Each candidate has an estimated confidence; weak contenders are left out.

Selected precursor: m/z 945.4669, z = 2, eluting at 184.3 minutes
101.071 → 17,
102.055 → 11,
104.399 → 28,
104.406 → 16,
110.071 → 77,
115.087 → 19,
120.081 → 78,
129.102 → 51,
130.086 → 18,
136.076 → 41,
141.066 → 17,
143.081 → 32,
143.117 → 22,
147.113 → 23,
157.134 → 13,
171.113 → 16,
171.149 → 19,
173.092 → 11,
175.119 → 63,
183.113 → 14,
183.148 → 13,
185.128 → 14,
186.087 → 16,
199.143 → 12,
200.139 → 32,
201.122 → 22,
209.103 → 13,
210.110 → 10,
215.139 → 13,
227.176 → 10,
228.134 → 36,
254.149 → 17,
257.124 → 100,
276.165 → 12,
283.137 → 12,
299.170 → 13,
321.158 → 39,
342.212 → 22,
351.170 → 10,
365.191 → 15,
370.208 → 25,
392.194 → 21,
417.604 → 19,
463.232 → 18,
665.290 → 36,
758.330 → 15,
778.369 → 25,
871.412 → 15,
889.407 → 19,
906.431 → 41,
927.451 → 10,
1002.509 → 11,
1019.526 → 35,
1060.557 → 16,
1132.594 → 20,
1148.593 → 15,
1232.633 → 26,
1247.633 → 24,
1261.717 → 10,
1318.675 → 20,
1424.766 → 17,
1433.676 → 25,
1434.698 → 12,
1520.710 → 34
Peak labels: 147.113 y1; 321.158 y2; 392.194 y3; 463.232 y4; 665.290 y6; 778.369 y7; 906.431 y8; 1019.526 y9; 1132.594 y10; 1247.633 y11; 1318.675 y12; 1433.676 y13; 1520.710 y14; 143.081 b2; 257.124 b3; 370.208 b4; 758.330 b8; 871.412 b9; 129.102 y1-H2O; 130.086 y1-NH3; 889.407 y8-NH3; 115.087 a2; 342.212 a4; 183.113 int LS-H2O; 186.087 int AN; 200.139 int NL-CO; 201.122 int LS; 227.176 int II; 228.134 int NL; 299.170 int ANL; 101.071 Q immonium
Interpretation: AANLSDADIIQLSDAAC[+71.0371]K
Estimated confidence: fairly high
Other possibilities: -
Modified residues: propionamide on C17 | Theoretical neutral mass: 1888.9200 Da | Mass error: -0.4 ppm | Intensity explained: 55% | Bond coverage: 15 of 17 | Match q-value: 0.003 | From protein: Metalloprotease YggG (L490_2264, A0ABR4RFX7) | Position in protein: 42-59 | Measured neutral mass: 1888.919 Da | Order not shown by the fragments: S13-D14

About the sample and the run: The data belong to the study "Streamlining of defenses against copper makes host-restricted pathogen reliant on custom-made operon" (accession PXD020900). Source organism: Bordetella bronchiseptica. The sample: material: cells; medium: Stainer-Scholte medium. Enzyme used for proteolysis: trypsin. Analysis was carried out on Q Exactive.